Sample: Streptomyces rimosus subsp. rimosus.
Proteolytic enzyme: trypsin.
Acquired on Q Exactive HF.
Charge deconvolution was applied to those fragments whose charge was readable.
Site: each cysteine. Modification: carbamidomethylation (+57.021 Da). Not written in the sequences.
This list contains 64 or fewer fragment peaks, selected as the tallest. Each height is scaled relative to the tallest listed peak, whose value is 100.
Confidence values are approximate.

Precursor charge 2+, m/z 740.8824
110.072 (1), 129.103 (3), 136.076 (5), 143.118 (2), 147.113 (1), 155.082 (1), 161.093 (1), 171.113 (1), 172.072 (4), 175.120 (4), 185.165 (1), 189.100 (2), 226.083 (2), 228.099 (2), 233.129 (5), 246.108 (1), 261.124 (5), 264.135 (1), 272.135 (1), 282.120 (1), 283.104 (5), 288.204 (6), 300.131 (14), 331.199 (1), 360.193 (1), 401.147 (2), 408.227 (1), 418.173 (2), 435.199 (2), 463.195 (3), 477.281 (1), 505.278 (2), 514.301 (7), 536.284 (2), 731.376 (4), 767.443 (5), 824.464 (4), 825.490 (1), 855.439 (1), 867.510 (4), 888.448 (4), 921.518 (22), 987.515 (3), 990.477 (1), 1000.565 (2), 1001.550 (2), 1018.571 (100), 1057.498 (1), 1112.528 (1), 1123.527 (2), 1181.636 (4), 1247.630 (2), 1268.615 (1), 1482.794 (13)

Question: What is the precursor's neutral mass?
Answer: By the relation M = (m/z − 1.00728) × 2, M is 1479.750 Da.

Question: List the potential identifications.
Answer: GNQYPPGPGVPELR, confident, 99%

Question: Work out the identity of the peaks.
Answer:
136.076 imm Y
155.082 PG internal
172.072 b2
175.120 y1
233.129 YP-CO internal
261.124 YP internal
272.135 a3
282.120 b3-H2O
283.104 b3-NH3
288.204 y2
300.131 b3
408.227 PGPGV internal
435.199 a4
463.195 b4
505.278 PPGPGV internal
514.301 y4
767.443 y7
824.464 y8
921.518 y9
1000.565 y10-H2O
1001.550 y10-NH3
1018.571 y10
1181.636 y11